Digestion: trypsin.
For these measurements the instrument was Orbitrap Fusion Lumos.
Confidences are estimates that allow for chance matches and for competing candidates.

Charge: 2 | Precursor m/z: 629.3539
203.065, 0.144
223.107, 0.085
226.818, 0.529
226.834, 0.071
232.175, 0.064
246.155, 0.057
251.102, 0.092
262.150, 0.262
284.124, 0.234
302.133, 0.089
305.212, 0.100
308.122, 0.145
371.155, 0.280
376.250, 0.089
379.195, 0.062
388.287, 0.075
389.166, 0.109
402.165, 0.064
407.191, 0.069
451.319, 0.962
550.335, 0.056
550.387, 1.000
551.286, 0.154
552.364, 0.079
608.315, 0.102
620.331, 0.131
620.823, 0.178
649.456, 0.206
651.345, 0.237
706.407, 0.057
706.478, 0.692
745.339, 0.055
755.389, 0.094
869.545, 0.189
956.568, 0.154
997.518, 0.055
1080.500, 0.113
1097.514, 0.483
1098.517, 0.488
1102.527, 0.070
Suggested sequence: DSVSYGVVK[TMTpro], firm
Modifications: a TMTpro tag on K9
Elemental formula: C50[13C]7H93N11[15N]2O18
Monoisotopic mass: 1256.6937 Da
Intensity explained: 56%
Backbone bonds with an ion: 7 of 8
Neutral mass: 1256.693 Da
Peak identities: 203.065 (b2), 223.107 (int SY-CO), 251.102 (int SY), 284.124 (b3-H2O), 302.133 (b3), 305.212 (tag ion), 308.122 (int SYG), 371.155 (b4-H2O), 389.166 (b4), 407.191 (int VSYG), 451.319 (y1), 550.387 (y2), 649.456 (y3), 706.478 (y4), 869.545 (y5), 956.568 (y6)